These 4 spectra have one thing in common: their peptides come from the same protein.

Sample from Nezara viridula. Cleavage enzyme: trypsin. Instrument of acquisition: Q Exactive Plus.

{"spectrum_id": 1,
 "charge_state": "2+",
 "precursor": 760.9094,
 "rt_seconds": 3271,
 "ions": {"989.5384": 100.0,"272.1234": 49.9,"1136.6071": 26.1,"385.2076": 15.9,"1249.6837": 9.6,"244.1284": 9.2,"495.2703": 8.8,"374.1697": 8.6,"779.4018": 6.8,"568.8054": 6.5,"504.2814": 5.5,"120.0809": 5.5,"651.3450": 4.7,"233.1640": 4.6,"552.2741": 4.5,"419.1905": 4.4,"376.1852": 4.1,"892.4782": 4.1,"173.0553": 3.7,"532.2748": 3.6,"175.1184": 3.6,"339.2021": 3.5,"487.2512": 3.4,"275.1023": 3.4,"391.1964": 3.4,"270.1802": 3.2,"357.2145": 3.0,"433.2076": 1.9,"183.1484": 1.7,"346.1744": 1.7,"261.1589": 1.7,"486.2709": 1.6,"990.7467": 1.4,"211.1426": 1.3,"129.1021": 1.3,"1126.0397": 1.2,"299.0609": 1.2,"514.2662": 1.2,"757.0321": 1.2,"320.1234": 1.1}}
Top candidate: DGVLFPIQVTFER (firm)
Peak annotations: 120.0809 is imm F, 173.0553 is b2, 175.1184 is y1, 183.1484 is int(PI-CO), 211.1426 is int(PI), 233.1640 is int(LF-CO), 244.1284 is a3, 261.1589 is int(LF), 270.1802 is int(GVL), 272.1234 is b3, 339.2021 is int(PIQ), 357.2145 is a4, 385.2076 is b4, 486.2709 is y8-H2O²⁺, 495.2703 is y8²⁺, 504.2814 is a5, 514.2662 is b5-H2O, 532.2748 is b5, 552.2741 is y4, 568.8054 is y9²⁺, 651.3450 is y5, 779.4018 is y6, 892.4782 is y7, 989.5384 is y8, 1136.6071 is y9, 1249.6837 is y10

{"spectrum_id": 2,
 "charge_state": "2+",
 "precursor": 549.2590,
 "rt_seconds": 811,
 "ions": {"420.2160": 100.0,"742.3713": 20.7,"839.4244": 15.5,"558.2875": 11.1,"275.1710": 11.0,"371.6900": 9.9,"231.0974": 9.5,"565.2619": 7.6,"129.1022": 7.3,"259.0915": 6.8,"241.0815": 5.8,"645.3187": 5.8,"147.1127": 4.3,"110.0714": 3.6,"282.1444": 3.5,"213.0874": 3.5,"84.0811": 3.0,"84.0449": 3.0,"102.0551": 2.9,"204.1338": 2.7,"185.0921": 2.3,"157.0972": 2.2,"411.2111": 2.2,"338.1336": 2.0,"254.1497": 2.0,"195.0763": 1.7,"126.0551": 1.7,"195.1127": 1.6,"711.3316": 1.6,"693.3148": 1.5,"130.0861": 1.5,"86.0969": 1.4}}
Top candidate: EEPPSPADAGK (firm)
Peak annotations: 84.0449 is imm E-H2O, 84.0811 is imm K-NH3, 102.0551 is a1, 129.1022 is y1-H2O, 130.0861 is y1-NH3, 147.1127 is y1, 157.0972 is int(PS-CO), 185.0921 is int(PS), 195.1127 is int(PP), 204.1338 is y2, 231.0974 is a2, 241.0815 is b2-H2O, 259.0915 is b2, 275.1710 is y3, 282.1444 is int(PPS), 338.1336 is b3-H2O, 371.6900 is y8²⁺, 411.2111 is y9-H2O²⁺, 420.2160 is y9²⁺, 558.2875 is y6, 565.2619 is int(PPSPAD), 645.3187 is y7, 742.3713 is y8, 839.4244 is y9

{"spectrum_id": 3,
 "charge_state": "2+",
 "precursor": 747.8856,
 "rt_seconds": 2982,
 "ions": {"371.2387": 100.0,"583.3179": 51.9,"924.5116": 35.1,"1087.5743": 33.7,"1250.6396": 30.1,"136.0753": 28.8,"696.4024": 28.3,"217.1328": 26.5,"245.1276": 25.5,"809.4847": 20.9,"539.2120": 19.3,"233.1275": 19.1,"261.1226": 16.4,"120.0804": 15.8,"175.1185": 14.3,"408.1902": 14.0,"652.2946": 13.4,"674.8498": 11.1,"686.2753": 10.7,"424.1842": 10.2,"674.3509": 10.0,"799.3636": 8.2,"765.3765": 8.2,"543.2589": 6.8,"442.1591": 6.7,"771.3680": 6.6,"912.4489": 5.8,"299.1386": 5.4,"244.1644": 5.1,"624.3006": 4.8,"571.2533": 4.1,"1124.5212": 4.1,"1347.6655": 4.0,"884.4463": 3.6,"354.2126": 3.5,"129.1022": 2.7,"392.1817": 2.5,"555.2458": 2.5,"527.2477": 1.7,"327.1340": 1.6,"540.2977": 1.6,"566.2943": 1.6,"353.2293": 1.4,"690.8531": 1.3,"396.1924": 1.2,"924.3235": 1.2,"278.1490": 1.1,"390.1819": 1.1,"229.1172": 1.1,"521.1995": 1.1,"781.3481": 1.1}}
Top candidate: FPYYDIIPDPVR (firm)
Peak annotations: 120.0804 is imm F, 136.0753 is imm Y, 175.1185 is y1, 217.1328 is a2, 229.1172 is int(DI), 233.1275 is int(PY-CO), 245.1276 is b2, 261.1226 is int(PY), 299.1386 is int(YY-CO), 327.1340 is int(YY), 353.2293 is y3-H2O, 354.2126 is y3-NH3, 371.2387 is y3, 390.1819 is b3-H2O, 392.1817 is int(YDI), 408.1902 is b3, 424.1842 is int(PYY), 442.1591 is int(YYD), 539.2120 is int(PYYD), 543.2589 is a4, 555.2458 is int(YYDI), 566.2943 is y5-NH3, 571.2533 is b4, 583.3179 is y5, 652.2946 is int(PYYDI), 674.3509 is y11²⁺, 674.8498 is y11²⁺ iso1, 686.2753 is b5, 696.4024 is y6, 765.3765 is int(PYYDII), 771.3680 is a6, 781.3481 is b6-H2O, 799.3636 is b6, 809.4847 is y7, 884.4463 is a7, 912.4489 is b7, 924.5116 is y8, 1087.5743 is y9, 1124.5212 is b9, 1250.6396 is y10

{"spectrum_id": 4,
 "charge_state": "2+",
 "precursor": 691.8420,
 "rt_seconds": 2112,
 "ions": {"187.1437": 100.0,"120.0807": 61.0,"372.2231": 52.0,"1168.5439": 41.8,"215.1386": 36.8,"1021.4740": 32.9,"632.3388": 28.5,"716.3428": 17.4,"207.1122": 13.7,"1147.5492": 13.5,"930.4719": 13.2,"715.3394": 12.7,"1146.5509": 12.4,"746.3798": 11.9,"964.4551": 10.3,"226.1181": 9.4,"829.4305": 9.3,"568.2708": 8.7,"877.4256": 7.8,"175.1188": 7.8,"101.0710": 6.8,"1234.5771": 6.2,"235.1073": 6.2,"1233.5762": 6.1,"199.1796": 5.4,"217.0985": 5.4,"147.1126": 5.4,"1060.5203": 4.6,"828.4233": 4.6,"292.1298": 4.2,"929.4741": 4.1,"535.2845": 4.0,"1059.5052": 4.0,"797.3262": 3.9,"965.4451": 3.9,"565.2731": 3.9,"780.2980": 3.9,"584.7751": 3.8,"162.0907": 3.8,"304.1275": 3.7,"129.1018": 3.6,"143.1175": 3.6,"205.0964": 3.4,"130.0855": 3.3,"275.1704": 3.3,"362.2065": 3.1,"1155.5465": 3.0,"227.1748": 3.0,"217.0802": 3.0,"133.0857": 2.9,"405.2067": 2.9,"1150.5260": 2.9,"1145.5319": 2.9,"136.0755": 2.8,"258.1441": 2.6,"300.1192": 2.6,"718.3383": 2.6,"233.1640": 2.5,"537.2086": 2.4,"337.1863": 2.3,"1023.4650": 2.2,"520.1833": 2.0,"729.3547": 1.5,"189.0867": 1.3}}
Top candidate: TLFGSMNPYPQK (firm)
Peak annotations: 101.0710 is imm Q, 120.0807 is imm F, 129.1018 is y1-H2O, 130.0855 is y1-NH3, 136.0755 is imm Y, 147.1126 is y1, 187.1437 is a2, 205.0964 is int(FG), 215.1386 is b2, 226.1181 is int(PQ), 258.1441 is y2-NH3, 275.1704 is y2, 292.1298 is int(FGS), 362.2065 is b3, 372.2231 is y3, 535.2845 is y4, 584.7751 is y10²⁺, 632.3388 is y5, 729.3547 is y6-NH3, 746.3798 is y6, 877.4256 is y7, 964.4551 is y8, 1021.4740 is y9, 1150.5260 is y10-H2O, 1168.5439 is y10
Probably co-isolated: FSSETLFYTER/2 at m/z 690.33, with 175.1188 is y1, 235.1073 is b2, 405.2067 is y3, 568.2708 is y4, 715.3394 is y5, 828.4233 is y6, 929.4741 is y7

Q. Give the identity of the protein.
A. Hypoxia up-regulated protein 1 (NEZAVI_LOCUS3009, A0A9P0H3Q8).

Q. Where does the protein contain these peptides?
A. FPYYDIIPDPVR (110-121), DGVLFPIQVTFER (429-441), TLFGSMNPYPQK (453-464), EEPPSPADAGK (885-895).

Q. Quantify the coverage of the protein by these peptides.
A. 48 of 959 residues; coverage 5%.